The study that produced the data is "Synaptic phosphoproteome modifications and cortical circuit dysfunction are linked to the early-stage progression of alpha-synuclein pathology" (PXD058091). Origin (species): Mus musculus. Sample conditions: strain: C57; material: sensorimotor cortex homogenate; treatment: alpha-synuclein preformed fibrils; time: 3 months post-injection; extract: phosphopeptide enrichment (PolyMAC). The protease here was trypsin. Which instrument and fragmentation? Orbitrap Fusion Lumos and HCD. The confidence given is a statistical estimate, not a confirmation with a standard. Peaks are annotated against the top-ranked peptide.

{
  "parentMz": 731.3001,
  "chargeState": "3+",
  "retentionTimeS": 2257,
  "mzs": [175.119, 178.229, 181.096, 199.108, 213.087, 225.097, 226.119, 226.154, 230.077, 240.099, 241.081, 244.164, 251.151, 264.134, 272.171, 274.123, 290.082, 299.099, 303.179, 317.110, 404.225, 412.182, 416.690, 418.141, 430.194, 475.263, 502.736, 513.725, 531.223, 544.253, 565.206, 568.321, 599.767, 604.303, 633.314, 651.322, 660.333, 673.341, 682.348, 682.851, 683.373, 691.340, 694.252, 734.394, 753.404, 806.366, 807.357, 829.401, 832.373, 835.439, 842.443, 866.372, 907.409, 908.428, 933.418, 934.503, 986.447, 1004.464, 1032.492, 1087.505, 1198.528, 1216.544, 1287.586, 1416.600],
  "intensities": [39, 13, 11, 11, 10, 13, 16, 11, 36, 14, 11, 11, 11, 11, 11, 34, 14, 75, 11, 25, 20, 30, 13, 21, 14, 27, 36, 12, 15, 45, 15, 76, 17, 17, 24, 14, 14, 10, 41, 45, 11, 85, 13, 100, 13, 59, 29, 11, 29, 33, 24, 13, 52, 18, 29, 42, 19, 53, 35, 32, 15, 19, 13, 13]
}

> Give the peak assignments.
175.119 y1 | 274.123 b2 | 303.179 y2 | 404.225 y3 | 418.141 internal C(cam)EQ | 430.194 internal EATQ | 475.263 y4 | 502.736 y9 2+ | 531.223 b4 | 544.253 y10-H3PO4 2+ | 565.206 internal C(cam)EQF | 604.303 y5 | 691.340 y6 | 806.366 y7 | 907.409 y8 | 986.447 y9-H2O | 1004.464 y9 | 1087.505 y10-H3PO4 | 1216.544 y11-H3PO4 | 1287.586 y12-H3PO4

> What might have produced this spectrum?
IC(cam)EQFEAET(ph)PTDSEATQR
Match confidence: 0.99
Other contenders: nothing close

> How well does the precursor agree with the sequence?
A theoretical m/z of 731.2998 puts the error at +0.4 ppm.

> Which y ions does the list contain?
y1, y2, y3, y4, y5, y6, y7, y8 and y9.

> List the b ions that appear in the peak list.
b2 and b4.